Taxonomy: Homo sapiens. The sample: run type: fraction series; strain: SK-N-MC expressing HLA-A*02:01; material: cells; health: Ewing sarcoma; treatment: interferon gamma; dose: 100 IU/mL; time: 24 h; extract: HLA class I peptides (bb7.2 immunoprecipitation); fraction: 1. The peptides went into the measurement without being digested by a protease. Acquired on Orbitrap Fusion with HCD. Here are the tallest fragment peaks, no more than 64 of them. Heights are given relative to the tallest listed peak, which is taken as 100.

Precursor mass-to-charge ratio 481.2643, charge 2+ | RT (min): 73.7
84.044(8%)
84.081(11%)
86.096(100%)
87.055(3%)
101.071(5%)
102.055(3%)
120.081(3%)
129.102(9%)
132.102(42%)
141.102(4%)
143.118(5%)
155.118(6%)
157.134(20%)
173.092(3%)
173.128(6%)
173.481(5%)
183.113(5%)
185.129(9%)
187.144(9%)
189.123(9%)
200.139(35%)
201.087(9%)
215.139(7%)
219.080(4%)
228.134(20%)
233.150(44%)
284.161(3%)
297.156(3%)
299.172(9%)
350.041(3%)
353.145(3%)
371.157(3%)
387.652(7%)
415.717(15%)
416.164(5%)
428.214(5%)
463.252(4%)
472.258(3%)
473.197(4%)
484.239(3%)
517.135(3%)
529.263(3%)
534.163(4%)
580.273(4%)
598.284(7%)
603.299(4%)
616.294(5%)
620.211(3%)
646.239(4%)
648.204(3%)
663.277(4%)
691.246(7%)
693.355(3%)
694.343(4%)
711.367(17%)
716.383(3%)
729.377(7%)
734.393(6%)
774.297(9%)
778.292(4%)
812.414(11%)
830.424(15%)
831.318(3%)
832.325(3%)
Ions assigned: 86.096 -> Imm-L/I; 233.150 -> y2; 132.102 -> y1; 200.139 -> a2; 228.134 -> b2; 157.134 -> internal IA-CO; 711.367 -> b7-H2O; 830.424 -> b8; 812.414 -> b8-H2O; 185.129 -> internal IA; 299.172 -> b3; 201.087 -> internal AE; 84.044 -> Imm-E-H2O; 598.284 -> b6-H2O; 215.139 -> y2-H2O; 729.377 -> b7; 734.393 -> y7; 428.214 -> b4; 616.294 -> b6; 472.258 -> precursor-H2O++; 102.055 -> Imm-E; 716.383 -> y7-H2O; 529.263 -> b5; 173.092 -> internal AE-CO; 87.055 -> a1
Likeliest peptide: NIAETSLTI
Reliability: 50%
Close rivals: NIAETSITI [50%]
These differ only by I and L, which have the same mass.
Observed mass: 960.514 Da